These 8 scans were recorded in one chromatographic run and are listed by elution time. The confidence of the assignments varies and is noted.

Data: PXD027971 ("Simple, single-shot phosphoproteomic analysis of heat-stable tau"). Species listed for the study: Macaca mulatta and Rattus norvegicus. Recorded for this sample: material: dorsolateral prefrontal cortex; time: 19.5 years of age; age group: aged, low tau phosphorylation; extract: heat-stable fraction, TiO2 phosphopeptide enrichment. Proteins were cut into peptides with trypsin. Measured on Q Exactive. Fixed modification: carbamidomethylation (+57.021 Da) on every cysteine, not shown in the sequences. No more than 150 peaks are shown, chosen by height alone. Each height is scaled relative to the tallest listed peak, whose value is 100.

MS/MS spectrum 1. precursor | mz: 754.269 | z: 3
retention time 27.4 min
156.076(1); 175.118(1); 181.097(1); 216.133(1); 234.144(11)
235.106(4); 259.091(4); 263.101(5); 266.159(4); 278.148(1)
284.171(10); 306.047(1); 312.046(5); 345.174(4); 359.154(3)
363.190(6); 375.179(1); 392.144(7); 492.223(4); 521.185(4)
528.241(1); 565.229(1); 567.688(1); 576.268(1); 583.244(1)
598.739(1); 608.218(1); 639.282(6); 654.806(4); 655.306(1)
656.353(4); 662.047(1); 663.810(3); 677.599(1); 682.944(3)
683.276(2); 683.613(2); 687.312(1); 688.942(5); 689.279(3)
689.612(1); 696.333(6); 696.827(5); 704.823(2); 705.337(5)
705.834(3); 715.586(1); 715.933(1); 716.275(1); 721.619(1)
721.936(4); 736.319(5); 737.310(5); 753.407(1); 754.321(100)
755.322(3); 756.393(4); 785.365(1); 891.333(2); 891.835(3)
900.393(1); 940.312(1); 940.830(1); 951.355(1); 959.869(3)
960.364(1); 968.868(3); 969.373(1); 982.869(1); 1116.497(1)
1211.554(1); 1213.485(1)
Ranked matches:
1. KDDSHS[Phospho]AEDS[Phospho]EDEKEDHK, probability 85%
2. something else, probability 15%
Identified fragments: 284.17 y2 +HK, 528.24 y4 +ED, 785.37 y6 +EK, 900.39 y7 +D, 359.15 b3 +KDD, 583.24 b5 +SH, 266.16 y2-H2O, 1213.49 y10-H3PO4, 565.23 b5-H2O, 567.69 b10-H3PO4^2, 940.31 b16-H3PO4^2, 216.13 a2, 721.62 prec-H3PO4^3

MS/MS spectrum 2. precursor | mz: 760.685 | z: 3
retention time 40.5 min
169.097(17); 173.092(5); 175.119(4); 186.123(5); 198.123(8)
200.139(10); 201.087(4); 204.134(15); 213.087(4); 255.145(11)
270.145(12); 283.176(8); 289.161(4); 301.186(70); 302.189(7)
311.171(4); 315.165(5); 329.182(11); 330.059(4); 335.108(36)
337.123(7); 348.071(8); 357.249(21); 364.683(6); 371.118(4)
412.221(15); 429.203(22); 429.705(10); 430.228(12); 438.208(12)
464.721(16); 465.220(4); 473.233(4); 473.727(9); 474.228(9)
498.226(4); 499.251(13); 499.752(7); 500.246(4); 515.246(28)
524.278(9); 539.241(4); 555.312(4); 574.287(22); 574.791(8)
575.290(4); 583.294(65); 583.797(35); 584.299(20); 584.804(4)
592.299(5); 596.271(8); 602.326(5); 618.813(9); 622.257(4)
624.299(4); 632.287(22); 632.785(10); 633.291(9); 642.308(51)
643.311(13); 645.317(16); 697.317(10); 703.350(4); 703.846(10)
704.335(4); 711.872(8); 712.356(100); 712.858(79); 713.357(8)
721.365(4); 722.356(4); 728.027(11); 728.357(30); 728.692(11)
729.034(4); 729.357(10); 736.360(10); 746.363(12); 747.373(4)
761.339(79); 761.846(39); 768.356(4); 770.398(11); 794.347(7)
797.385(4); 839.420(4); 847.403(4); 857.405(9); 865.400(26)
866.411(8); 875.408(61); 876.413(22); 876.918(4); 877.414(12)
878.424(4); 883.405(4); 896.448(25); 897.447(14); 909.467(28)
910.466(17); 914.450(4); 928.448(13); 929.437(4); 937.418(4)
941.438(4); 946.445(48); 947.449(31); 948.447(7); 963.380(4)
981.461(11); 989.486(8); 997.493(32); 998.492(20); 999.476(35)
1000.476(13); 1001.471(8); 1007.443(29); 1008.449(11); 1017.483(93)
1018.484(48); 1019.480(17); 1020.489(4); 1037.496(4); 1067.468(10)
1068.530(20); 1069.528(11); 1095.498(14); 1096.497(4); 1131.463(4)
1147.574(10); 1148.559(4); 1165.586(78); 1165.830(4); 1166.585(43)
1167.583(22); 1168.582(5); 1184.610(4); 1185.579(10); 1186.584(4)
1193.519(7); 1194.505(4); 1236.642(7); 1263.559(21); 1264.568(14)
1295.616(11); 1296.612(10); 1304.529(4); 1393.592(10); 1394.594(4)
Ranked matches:
1. KGEGTTATEAAPATGS[Phospho]KPDEPGK, probability 60%
2. KGEGTTATEAAPAT[Phospho]GSKPDEPGK, probability 35%
Identified fragments, taking the likeliest candidate: 204.13 y2 +GK, 301.19 y3 +P, 430.23 y4 +E, 642.31 y6 +PD, 770.40 y7 +K, 1263.56 y12, 632.29 y12^2, 186.12 b2 +KG, 315.17 b3 +E, 473.23 b5 +GT, 574.29 b6 +T, 645.32 b7 +A, 746.36 b8 +T, 875.41 b9 +E, 438.21 b9^2, 946.45 b10 +A, 473.73 b10^2, 1017.48 b11 +A, 1185.58 b13 +PA, 1067.47 b22^2, 283.18 y3-H2O, 412.22 y4-H2O, 624.30 y6-H2O, 839.42 y8-H3PO4, 896.45 y9-H3PO4, 997.49 y10-H3PO4, 499.25 y10-H3PO4^2, 1068.53 y11-H3PO4, 1165.59 y12-H3PO4, 583.29 y12-H3PO4^2, 618.81 y13-H3PO4^2, 169.10 b2-NH3, 728.36 b8-H2O, 364.68 b8-H2O^2, 857.41 b9-H2O, 429.20 b9-H2O^2, 464.72 b10-H2O^2, 999.48 b11-H2O, 941.44 b20-H3PO4^2, 989.49 a11, 728.03 prec-H3PO4^3, 173.09 internal TA, 201.09 internal EA, 213.09 internal PD, 270.15 internal PAT, 311.17 internal AAPA, 622.26 internal PATGS[Phospho]K, 302.19 y3 iso1, 429.71 b9-H2O^2 iso1, 465.22 b10-H2O^2 iso1, 474.23 b10^2 iso1, 499.75 y10-H3PO4^2 iso1, 575.29 b6 iso1, 583.80 y12-H3PO4^2 iso1, 584.30 y12-H3PO4^2 iso2, 584.80 y12-H3PO4^2 iso3, 632.79 y12^2 iso1, 633.29 y12^2 iso2, 643.31 y6 iso1, 729.36 b8-H2O iso1, 747.37 b8 iso1, 876.41 b9 iso1, 877.41 b9 iso2, 878.42 b9 iso3, 897.45 y9-H3PO4 iso1, 947.45 b10 iso1, 948.45 b10 iso2, 998.49 y10-H3PO4 iso1, 1000.48 b11-H2O iso1, 1001.47 b11-H2O iso2, 1018.48 b11 iso1, 1019.48 b11 iso2, 1020.49 b11 iso3, 1069.53 y11-H3PO4 iso1, 1166.59 y12-H3PO4 iso1, 1167.58 y12-H3PO4 iso2, 1168.58 y12-H3PO4 iso3, 1186.58 b13 iso1, 1264.57 y12 iso1

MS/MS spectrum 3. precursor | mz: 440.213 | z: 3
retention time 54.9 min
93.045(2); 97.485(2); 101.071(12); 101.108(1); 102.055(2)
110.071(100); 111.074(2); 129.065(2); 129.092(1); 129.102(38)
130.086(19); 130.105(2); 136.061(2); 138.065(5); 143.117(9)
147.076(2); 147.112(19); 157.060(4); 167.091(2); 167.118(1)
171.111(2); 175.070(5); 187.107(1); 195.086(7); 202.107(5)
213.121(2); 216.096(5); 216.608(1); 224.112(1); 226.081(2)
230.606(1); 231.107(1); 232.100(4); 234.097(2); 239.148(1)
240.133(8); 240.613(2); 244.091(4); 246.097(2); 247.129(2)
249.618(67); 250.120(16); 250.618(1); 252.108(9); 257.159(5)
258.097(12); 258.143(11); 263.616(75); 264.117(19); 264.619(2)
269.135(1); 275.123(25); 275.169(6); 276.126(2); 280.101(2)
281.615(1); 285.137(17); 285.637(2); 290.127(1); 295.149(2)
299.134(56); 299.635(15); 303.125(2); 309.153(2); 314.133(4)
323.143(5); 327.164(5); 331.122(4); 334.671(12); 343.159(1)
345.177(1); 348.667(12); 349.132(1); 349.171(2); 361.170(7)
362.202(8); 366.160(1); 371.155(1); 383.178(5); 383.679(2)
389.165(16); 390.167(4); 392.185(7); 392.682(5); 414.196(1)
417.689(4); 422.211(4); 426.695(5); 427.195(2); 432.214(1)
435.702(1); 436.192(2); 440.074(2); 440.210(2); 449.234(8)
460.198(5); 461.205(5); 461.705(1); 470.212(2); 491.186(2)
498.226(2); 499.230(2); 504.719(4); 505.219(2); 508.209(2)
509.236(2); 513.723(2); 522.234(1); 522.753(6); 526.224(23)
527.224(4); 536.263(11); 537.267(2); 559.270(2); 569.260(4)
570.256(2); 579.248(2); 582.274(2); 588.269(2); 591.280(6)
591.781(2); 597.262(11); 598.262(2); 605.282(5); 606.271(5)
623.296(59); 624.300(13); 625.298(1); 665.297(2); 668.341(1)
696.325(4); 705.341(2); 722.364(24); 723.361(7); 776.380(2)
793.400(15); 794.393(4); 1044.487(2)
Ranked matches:
1. HHGGHAVSSSSQK, probability 99%
Identified fragments: 147.11 y1 +K, 275.17 y2 +Q, 362.20 y3 +S, 449.23 y4 +S, 536.26 y5 +S, 623.30 y6 +S, 722.36 y7 +V, 793.40 y8 +A, 522.75 y11^2 +GGH, 591.28 y12^2 +H, 275.12 b2 +HH, 138.07 b2^2, 389.17 b4 +GG, 195.09 b4^2, 526.22 b5 +H, 263.62 b5^2, 597.26 b6 +A, 299.13 b6^2, 696.33 b7 +V, 348.67 b7^2, 392.19 b8^2 +S, 435.70 b9^2 +S, 129.10 y1-H2O, 130.09 y1-NH3, 257.16 y2-H2O, 258.14 y2-NH3, 345.18 y3-NH3, 216.61 y4-NH3^2, 605.28 y6-H2O, 606.27 y6-NH3, 705.34 y7-NH3, 776.38 y8-NH3, 582.27 y12-H2O^2, 314.13 b3-H2O, 371.16 b4-H2O, 508.21 b5-H2O, 579.25 b6-H2O, 290.13 b6-H2O^2, 383.18 b8-H2O^2, 426.70 b9-H2O^2, 470.21 b10-H2O^2, 513.72 b11-H2O^2, 247.13 a2, 361.17 a4, 498.23 a5, 440.21 prec^3, 143.12 internal AV-CO, 147.08 internal SS-CO, 157.06 internal SS-H2O, 171.11 internal AV, 175.07 internal SS, 187.11 internal VS, 216.10 internal SQ, 252.11 internal HGG, 303.13 internal SSQ, 323.14 internal GGHA, 349.13 internal SSSS, 101.07 imm. Q, 101.11 imm. K, 110.07 imm. H, 111.07 imm. H iso1, 130.11 y1-H2O iso1, 264.12 b5^2 iso1, 264.62 b5^2 iso2, 276.13 b2 iso1, 299.64 b6^2 iso1, 349.17 b7^2 iso1, 383.68 b8-H2O^2 iso1, 390.17 b4 iso1, 427.20 b9-H2O^2 iso1, 527.22 b5 iso1, 537.27 y5 iso1, 591.78 y12^2 iso1, 598.26 b6 iso1, 624.30 y6 iso1, 723.36 y7 iso1

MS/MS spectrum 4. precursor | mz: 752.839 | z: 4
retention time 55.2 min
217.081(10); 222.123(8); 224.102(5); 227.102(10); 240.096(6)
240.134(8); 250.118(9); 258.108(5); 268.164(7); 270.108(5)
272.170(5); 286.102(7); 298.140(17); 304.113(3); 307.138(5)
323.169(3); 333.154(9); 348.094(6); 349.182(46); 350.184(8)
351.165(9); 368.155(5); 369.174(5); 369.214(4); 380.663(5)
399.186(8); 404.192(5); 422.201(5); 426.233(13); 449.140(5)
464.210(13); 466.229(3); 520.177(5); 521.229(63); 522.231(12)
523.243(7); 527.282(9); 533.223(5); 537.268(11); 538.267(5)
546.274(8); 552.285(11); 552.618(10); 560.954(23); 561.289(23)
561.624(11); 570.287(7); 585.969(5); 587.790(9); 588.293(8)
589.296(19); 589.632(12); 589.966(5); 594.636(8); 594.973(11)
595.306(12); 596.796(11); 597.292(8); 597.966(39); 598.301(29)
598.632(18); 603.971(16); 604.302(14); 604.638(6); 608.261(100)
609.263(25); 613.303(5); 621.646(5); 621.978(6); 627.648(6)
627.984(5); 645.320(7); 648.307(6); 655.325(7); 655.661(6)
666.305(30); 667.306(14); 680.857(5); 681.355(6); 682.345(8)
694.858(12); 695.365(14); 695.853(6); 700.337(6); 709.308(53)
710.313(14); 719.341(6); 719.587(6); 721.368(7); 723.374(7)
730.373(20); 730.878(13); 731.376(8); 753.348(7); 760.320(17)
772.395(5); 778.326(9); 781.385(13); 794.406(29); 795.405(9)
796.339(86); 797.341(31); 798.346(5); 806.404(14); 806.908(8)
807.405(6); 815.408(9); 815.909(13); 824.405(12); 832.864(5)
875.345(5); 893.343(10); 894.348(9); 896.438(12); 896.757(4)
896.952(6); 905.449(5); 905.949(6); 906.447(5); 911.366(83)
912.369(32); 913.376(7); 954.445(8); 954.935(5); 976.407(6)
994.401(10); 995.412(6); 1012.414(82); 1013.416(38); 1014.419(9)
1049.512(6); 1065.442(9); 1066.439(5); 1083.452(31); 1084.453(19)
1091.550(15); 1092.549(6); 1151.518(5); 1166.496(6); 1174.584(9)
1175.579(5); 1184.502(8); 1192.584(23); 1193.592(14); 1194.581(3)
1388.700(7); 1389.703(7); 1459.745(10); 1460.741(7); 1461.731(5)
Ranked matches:
1. [Gln->pyro-Glu]-QEKPAEKPAETPVATS[Phospho]PTATDSTSGDSSR, probability 85%
2. [Gln->pyro-Glu]-QEKPAEKPAETPVAT[Phospho]SPTATDSTSGDSSR, probability 15%
Identified fragments, taking the likeliest candidate: 349.18 y3 +SSR, 464.21 y4 +D, 521.23 y5 +G, 608.26 y6 +S, 709.31 y7 +T, 796.34 y8 +S, 911.37 y9 +D, 1012.41 y10 +T, 1083.45 y11 +A, 1184.50 y12 +T, 369.17 b3 +[Gln->pyro-Glu]-QEK, 466.23 b4 +P, 537.27 b5 +A, 666.31 b6 +E, 794.41 b7 +K, 1091.55 b10 +PAE, 546.27 b10^2, 1192.58 b11 +T, 596.80 b11^2, 645.32 b12^2 +P, 1388.70 b13 +V, 694.86 b13^2, 1459.75 b14 +A, 730.37 b14^2, 778.33 y8-H2O, 994.40 y10-H2O, 1065.44 y11-H2O, 533.22 y11-H2O^2, 1166.50 y12-H2O, 351.17 b3-H2O, 648.31 b6-H2O, 1174.58 b11-H2O, 587.79 b11-H2O^2, 721.37 b14-H2O^2, 772.40 b15-NH3^2, 815.41 b16-H3PO4^2, 954.45 b18-H2O^2, 954.94 b18-NH3^2, 217.08 internal TD, 268.16 internal PVA, 286.10 internal TDS-H2O, 298.14 internal PAE, 304.11 internal TDS, 369.21 internal TPVA, 399.19 internal PAET, 426.23 internal EKPA, 595.31 internal PAETPV, 350.18 y3 iso1, 522.23 y5 iso1, 538.27 b5 iso1, 588.29 b11-H2O^2 iso1, 597.29 b11^2 iso1, 609.26 y6 iso1, 667.31 b6 iso1, 695.37 b13^2 iso1, 710.31 y7 iso1, 730.88 b14^2 iso1, 731.38 b14^2 iso2, 795.41 b7 iso1, 797.34 y8 iso1, 798.35 y8 iso2, 815.91 b16-H3PO4^2 iso1, 912.37 y9 iso1, 913.38 y9 iso2, 995.41 y10-H2O iso1, 1013.42 y10 iso1, 1014.42 y10 iso2, 1066.44 y11-H2O iso1, 1084.45 y11 iso1, 1092.55 b10 iso1, 1175.58 b11-H2O iso1, 1193.59 b11 iso1, 1389.70 b13 iso1, 1460.74 b14 iso1

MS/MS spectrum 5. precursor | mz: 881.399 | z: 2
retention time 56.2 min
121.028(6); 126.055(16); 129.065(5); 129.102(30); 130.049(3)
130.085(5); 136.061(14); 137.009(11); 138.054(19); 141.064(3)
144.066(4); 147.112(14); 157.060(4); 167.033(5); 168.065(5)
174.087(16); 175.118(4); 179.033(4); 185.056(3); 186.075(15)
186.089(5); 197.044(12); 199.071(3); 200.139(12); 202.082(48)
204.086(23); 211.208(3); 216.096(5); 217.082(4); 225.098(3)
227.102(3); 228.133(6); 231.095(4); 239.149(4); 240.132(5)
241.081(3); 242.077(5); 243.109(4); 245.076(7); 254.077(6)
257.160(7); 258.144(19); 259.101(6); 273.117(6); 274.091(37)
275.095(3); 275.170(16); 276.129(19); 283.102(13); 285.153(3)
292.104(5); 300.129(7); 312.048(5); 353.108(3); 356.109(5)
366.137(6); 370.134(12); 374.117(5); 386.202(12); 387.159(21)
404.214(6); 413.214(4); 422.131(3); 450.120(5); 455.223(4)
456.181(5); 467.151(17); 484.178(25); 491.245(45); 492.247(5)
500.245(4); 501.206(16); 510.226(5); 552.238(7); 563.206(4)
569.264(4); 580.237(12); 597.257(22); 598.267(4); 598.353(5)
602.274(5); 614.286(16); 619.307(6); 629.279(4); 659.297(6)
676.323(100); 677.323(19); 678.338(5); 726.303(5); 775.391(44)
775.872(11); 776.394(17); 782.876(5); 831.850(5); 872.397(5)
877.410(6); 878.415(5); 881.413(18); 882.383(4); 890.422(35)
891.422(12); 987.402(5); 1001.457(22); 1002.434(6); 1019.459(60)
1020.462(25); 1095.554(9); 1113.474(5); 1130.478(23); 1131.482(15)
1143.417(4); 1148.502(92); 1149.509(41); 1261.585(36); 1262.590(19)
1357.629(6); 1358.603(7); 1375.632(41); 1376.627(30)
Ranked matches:
1. NSGQNLEEDVGQSEQK, probability 99%
Identified fragments: 147.11 y1 +K, 275.17 y2 +Q, 404.21 y3 +E, 491.25 y4 +S, 619.31 y5 +Q, 676.32 y6 +G, 775.39 y7 +V, 890.42 y8 +D, 1019.46 y9 +E, 510.23 y9^2, 1148.50 y10 +E, 1261.59 y11 +L, 1375.63 y12 +N, 202.08 b2 +NS, 259.10 b3 +G, 387.16 b4 +Q, 501.21 b5 +N, 614.29 b6 +L, 987.40 b9 +EED, 129.10 y1-H2O, 130.09 y1-NH3, 257.16 y2-H2O, 258.14 y2-NH3, 386.20 y3-H2O, 602.27 y5-NH3, 659.30 y6-NH3, 1001.46 y9-H2O, 1002.43 y9-NH3, 1130.48 y10-H2O, 1357.63 y12-H2O, 185.06 b2-NH3, 242.08 b3-NH3, 370.13 b4-NH3, 484.18 b5-NH3, 597.26 b6-NH3, 726.30 b7-NH3, 174.09 a2, 872.40 prec-H2O^2, 186.09 internal GQ, 199.07 internal SE-H2O, 200.14 internal NL-CO, 216.10 internal QS, 217.08 internal SE, 228.13 internal NL, 243.11 internal QN, 245.08 internal ED, 273.12 internal SGQ, 285.15 internal VGQ, 300.13 internal GQN, 356.11 internal EED-H2O, 374.12 internal EED, 413.21 internal GQNL, 492.25 y4 iso1, 677.32 y6 iso1, 776.39 y7 iso1, 891.42 y8 iso1, 1020.46 y9 iso1, 1131.48 y10-H2O iso1, 1149.51 y10 iso1, 1262.59 y11 iso1, 1376.63 y12 iso1

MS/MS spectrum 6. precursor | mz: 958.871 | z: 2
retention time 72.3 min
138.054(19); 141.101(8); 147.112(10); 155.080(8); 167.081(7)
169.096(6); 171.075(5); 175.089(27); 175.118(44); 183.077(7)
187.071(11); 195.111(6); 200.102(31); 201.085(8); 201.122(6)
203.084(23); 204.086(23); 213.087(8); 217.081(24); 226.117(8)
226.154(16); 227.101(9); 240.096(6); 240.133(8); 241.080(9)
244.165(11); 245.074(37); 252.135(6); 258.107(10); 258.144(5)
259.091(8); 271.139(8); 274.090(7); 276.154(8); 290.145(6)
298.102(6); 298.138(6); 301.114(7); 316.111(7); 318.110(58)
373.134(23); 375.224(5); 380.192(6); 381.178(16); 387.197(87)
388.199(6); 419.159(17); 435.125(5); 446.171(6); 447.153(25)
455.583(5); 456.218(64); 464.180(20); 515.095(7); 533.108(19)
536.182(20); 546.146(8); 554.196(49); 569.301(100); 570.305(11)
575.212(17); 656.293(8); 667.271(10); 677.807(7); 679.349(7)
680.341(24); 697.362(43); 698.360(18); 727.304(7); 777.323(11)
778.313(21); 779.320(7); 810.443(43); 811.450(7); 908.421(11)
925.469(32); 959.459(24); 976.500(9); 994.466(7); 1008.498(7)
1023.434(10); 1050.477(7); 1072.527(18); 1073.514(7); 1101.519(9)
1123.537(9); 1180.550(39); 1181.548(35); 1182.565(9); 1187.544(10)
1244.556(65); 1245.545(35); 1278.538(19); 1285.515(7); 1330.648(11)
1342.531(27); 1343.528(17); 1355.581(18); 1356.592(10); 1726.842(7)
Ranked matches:
1. MADEQGDM[Oxidation]DLQIS[Phospho]PDR, probability 99%
Identified fragments: 175.12 y1 +R, 290.15 y2 +D, 387.20 y3 +P, 554.20 y4 +S[Phospho], 667.27 y5 +I, 908.42 y7 +LQ, 1023.43 y8 +D, 1285.52 y10 +DM[Oxidation], 1342.53 y11 +G, 203.08 b2 +MA, 318.11 b3 +D, 447.15 b4 +E, 575.21 b5 +Q, 456.22 y4-H3PO4, 536.18 y4-H2O, 569.30 y5-H3PO4, 697.36 y6-H3PO4, 777.32 y6-H2O, 778.31 y6-NH3, 810.44 y7-H3PO4, 925.47 y8-H3PO4, 1187.54 y10-H3PO4, 1244.56 y11-H3PO4, 1278.54 y11-CH4SO, 175.09 a2, 419.16 a4, 187.07 internal AD, 213.09 internal PD, 217.08 internal DE-CO, 240.10 internal EQ-H2O, 245.07 internal DE, 258.11 internal EQ, 298.10 internal ADE-H2O, 301.11 internal QGD, 316.11 internal ADE, 373.13 internal DEQ, 388.20 y3 iso1, 570.31 y5-H3PO4 iso1, 698.36 y6-H3PO4 iso1, 779.32 y6-NH3 iso1, 811.45 y7-H3PO4 iso1, 1343.53 y11 iso1

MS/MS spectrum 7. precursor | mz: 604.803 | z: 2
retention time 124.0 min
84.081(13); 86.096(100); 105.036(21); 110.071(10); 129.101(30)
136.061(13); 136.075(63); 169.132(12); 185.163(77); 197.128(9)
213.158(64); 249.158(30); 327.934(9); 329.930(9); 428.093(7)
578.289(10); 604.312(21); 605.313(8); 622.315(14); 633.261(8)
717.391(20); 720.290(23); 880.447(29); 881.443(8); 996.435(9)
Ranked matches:
1. VLYLSAFTS[Phospho]K, probability 55%
2. VLYLSAFT[Phospho]SK, probability 25%
3. VLYLS[Phospho]AFTSK, probability 10%
Identified fragments, taking the likeliest candidate: 633.26 y5, 720.29 y6 +S, 996.44 y8 +YL, 213.16 b2 +VL, 129.10 y1-H2O, 622.32 y6-H3PO4, 185.16 a2, 84.08 imm. K-NH3, 86.10 imm. L/I, 136.08 imm. Y

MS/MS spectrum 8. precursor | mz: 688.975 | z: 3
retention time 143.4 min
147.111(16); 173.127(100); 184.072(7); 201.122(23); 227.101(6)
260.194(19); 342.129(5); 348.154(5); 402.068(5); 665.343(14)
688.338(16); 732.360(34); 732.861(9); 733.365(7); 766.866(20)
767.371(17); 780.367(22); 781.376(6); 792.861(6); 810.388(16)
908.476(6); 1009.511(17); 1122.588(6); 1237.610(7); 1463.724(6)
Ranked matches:
1. SLM[Oxidation]SS[Phospho]PEDLTKDFEELK, probability 95%
Identified fragments: 147.11 y1 +K, 260.19 y2 +L, 665.34 y5 +FEE, 780.37 y6 +D, 908.48 y7 +K, 1009.51 y8 +T, 1122.59 y9 +L, 1237.61 y10 +D, 1463.72 y12 +PE, 732.36 y12^2, 201.12 b2 +SL, 348.15 b3 +M[Oxidation], 766.87 y13-H3PO4^2, 810.39 y14-H3PO4^2, 173.13 a2, 227.10 internal PE, 342.13 internal PED, 402.07 internal M[Oxidation]SS[Phospho], 732.86 y12^2 iso1, 733.37 y12^2 iso2, 767.37 y13-H3PO4^2 iso1, 781.38 y6 iso1